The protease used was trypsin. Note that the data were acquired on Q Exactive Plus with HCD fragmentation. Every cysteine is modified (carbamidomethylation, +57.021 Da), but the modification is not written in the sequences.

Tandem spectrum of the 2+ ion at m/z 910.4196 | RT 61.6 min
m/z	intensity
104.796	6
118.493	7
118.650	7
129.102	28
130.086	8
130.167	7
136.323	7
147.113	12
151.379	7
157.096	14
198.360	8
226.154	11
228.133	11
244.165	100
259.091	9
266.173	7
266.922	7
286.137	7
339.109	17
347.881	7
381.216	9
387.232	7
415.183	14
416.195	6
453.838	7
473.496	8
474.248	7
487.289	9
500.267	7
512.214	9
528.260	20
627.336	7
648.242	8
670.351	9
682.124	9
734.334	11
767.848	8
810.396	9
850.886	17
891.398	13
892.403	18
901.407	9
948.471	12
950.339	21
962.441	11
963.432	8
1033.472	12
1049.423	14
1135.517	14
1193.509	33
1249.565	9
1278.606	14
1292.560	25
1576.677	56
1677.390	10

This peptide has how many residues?
A total of 17 residues.

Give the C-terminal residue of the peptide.
Lysine [K].

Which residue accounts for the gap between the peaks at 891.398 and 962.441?
Between the peaks lies a gap of 71.043, matching alanine (A), for which the residue mass is 71.037.

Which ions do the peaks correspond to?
{"y1 +K": 147.113, "y2 +P": 244.165, "y4 +KD": 487.289, "y8": 891.398, "y9 +A": 962.441, "y10 +A": 1033.472, "y11 +C": 1193.509, "y12 +V": 1292.560, "y14++ +EL": 767.848, "b2 +GV": 157.096, "b3 +E": 286.137, "b4 +E": 415.183, "b5 +L": 528.260, "b6 +V": 627.336, "b15": 1576.677, "y1-NH3": 130.086, "y2-H2O": 226.154, "a2": 129.102, "a5": 500.267, "parent-H2O++": 901.407, "EE internal": 259.091}

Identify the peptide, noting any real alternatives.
{"GVEELVCAASSDDKDPK": 0.99}

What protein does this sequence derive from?
FBD domain-containing protein (AXG93_4491s1210, A0A176WRV8), residues 121 to 137.